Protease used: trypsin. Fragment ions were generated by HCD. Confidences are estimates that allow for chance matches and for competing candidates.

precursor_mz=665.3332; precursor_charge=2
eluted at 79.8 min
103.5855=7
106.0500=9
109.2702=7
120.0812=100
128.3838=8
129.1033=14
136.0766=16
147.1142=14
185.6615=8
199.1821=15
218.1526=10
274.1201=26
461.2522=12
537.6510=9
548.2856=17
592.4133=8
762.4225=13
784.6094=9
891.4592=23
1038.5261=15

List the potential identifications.
GSFFETLSGWAK (near certain, 99%)

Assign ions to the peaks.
[(120.0812, "imm F"), (274.1201, "b3-H2O+"), (891.4592, "y8+"), (548.2856, "y5+"), (1038.5261, "y9+"), (129.1033, "y1-H2O+"), (147.1142, "y1+"), (762.4225, "y7+"), (461.2522, "y4+"), (218.1526, "y2+")]

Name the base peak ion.
The peak at m/z 120.0812 comes from imm F, that is, the immonium ion of phenylalanine.